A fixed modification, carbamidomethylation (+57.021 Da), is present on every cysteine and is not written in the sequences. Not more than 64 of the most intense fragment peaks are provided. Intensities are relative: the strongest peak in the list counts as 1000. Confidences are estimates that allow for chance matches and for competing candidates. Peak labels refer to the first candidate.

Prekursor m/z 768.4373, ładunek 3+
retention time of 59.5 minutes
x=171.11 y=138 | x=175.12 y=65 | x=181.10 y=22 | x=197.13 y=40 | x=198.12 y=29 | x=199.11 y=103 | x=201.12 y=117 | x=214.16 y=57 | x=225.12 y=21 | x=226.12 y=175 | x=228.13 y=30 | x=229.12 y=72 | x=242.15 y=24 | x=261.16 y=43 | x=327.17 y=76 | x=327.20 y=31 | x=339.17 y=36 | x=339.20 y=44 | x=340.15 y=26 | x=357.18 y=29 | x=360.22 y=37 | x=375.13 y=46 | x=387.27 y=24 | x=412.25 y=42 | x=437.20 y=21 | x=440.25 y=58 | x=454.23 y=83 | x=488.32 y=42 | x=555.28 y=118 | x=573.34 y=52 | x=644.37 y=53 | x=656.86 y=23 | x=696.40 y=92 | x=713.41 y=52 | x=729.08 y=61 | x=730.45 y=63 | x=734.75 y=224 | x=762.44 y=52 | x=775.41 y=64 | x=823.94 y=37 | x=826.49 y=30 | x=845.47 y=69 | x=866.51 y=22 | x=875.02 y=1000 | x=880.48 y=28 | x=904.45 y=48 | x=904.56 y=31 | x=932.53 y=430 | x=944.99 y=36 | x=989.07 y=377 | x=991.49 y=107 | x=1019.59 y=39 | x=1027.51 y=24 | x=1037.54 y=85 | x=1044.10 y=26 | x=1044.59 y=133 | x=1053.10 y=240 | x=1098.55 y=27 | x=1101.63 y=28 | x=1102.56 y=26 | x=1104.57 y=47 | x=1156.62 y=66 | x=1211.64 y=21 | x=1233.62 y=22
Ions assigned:
175.12	y1 +R
488.32	y4 +LTV
730.45	y6 +LE
845.47	y7 +D
1156.62	y10 +PVD
656.86	y11^2 +R
713.41	y12^2 +L
826.49	y14^2 +IL
875.02	y15^2 +P
932.53	y16^2 +D
989.07	y17^2 +I
1053.10	y18^2 +Q
1101.63	y19^2 +P
734.75	y19^3
199.11	b2 +TP
327.17	b3 +Q
440.25	b4 +I
555.28	b5 +D
866.51	y15-NH3^2
1044.10	y18-H2O^2
1044.59	y18-NH3^2
181.10	b2-H2O
171.11	a2
412.25	a4
762.44	p-H2O^3
197.13	int PV
198.12	int PQ-CO
201.12	int TV
214.16	int QI-CO
226.12	int PQ
229.12	int ID
242.15	int QI
339.20	int PQI
357.18	int QID
454.23	int PQID
Ranking: {"TPQIDPILLRPVDDLELTVR": 0.99}
Mods: none
Molecular formula: C103H175N27O32
Calculated mass: 2302.2896 Da
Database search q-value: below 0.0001
Source protein: DNA-directed RNA polymerase subunit alpha (rpoA, Q0K645)
Position in protein: 244-263
Taxon: Cupriavidus necator
Residues whose order the peaks leave open: P11-D13, L15-E16, L17-V19

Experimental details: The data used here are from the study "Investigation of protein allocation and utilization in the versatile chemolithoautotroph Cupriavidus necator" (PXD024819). Taxonomy: Cupriavidus necator H16. Sample details: strain: H16 (DSM 428); genome: GCA_000009285.2; material: whole cells; setting: chemostat steady state; medium: minimal medium, ammonium limitation (fructose carbon source); dilution rate: 0.20 per hour. The protein sample was treated with trypsin for digestion. Instrument = Q Exactive HF; fragmentation = HCD.